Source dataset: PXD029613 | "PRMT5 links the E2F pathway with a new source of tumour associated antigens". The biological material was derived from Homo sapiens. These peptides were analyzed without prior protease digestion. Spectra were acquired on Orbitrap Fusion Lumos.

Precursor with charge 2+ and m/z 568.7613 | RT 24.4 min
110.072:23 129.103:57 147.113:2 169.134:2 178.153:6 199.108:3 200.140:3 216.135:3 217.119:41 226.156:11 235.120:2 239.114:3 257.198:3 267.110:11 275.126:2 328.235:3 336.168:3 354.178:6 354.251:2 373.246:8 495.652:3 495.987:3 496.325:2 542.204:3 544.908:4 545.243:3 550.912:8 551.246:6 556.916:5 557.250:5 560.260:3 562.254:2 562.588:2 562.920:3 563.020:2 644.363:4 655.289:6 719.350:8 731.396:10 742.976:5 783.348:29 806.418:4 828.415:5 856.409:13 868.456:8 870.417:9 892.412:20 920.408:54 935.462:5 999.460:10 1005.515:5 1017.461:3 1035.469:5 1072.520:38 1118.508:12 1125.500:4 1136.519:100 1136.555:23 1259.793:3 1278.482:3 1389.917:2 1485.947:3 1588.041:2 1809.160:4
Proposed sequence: HEM(ox)QIQHPT (99%)
PTMs: oxidation on M3
Elemental formula: C47H73N15O16S
Annotated peaks: 110.072 is immonium H | 199.108 is y2-H2O | 217.119 is y2 | 239.114 is a2 | 267.110 is b2 | 336.168 is y3-H2O | 354.178 is y3 | 542.204 is b4 | 655.289 is b5 | 719.350 is b6-CH4SO | 783.348 is b6 | 806.418 is y7-CH4SO | 856.409 is b7-CH4SO | 870.417 is y7 | 892.412 is a7 | 920.408 is b7 | 935.462 is y8-CH4SO | 999.460 is y8 | 1017.461 is b8 | 1136.519 is prec